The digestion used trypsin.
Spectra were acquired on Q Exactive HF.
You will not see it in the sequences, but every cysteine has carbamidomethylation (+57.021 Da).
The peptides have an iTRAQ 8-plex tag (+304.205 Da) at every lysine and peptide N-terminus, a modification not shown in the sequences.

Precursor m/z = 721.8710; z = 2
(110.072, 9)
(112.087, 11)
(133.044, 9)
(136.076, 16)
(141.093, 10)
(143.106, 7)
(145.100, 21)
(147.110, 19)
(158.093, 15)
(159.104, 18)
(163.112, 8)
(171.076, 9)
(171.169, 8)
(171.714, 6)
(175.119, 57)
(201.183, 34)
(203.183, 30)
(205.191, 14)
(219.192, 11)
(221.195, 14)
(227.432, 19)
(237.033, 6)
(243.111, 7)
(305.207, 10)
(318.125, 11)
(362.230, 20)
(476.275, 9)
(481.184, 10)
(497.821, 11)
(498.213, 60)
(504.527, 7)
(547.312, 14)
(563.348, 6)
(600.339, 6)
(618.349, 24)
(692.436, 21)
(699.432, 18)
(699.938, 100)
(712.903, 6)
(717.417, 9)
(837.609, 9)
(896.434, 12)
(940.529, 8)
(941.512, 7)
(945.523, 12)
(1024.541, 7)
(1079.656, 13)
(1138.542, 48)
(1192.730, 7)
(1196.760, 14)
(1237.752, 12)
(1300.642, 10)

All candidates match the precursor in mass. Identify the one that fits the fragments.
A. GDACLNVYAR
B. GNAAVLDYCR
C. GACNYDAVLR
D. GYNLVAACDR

B, i.e. GNAAVLDYCR. The matched b and y ions number 2 for A, 9 for B, 2 for C and 2 for D.

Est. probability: 99%
Ion assignments:
imm(R-NH3): 112.09
imm(C(cam)): 133.04
imm(Y): 136.08
y1-NH3+: 158.09
y1+: 175.12
y2-NH3+: 318.13
b1+: 362.23
b2+: 476.28
y3-NH3+: 481.18
y3+: 498.21
b3+: 547.31
b4-H2O+: 600.34
b4+: 618.35
b5+: 717.42
y7+: 896.43
b7+: 945.52